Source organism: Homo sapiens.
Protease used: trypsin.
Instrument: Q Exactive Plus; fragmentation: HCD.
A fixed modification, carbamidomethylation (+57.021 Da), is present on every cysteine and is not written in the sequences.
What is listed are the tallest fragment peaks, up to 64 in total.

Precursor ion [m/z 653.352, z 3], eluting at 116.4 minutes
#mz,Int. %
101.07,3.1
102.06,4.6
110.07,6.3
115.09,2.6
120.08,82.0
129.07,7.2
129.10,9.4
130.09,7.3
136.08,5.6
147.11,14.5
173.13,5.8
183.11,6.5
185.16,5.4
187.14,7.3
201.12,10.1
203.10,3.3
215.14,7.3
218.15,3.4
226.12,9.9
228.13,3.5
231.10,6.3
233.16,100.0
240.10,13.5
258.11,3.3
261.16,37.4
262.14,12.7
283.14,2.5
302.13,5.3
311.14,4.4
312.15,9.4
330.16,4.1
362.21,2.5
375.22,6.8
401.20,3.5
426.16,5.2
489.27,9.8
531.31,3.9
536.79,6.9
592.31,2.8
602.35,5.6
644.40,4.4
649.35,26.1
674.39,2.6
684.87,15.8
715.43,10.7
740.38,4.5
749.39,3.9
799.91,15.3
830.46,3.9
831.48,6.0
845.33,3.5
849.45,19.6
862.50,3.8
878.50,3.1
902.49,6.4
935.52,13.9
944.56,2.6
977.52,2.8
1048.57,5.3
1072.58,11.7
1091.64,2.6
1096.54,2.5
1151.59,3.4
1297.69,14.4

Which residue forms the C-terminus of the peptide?
Residue: lysine (K).

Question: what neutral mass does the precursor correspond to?
Using (m/z − 1.00728) × 3, the mass is 1957.034 Da.

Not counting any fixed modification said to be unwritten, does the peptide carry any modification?
Modifications to report: none.

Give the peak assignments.
147.11 y1 +K | 262.14 y2 +D | 375.22 y3 +L | 489.27 y4 +N | 602.35 y5 +L | 715.43 y6 +L | 878.50 y7 +Y | 935.52 y8 +G | 1072.58 y9 +H | 536.79 y9^2 | 1297.69 y11 +PQ | 649.35 y11^2 | 684.87 y12^2 +A | 749.39 y13^2 +E | 799.91 y14^2 +T | 849.45 y15^2 +V | 261.16 b2 +FI | 129.10 y1-18 | 130.09 y1-17 | 592.31 y10-17^2 | 233.16 a2 | 173.13 VT-28 internal | 183.11 VT-18 internal | 201.12 VT internal | 203.10 TE-28 internal | 226.12 PQ internal | 228.13 LN internal | 231.10 TE internal | 302.13 TEA internal | 312.15 VTE-18 internal | 330.16 VTE internal | 401.20 VTEA internal | 101.07 immonium Q | 102.06 immonium E | 110.07 immonium H | 120.08 immonium F | 136.08 immonium Y

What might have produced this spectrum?
FIVTEAPQHGYLLNLDK
Chance of being right: 0.99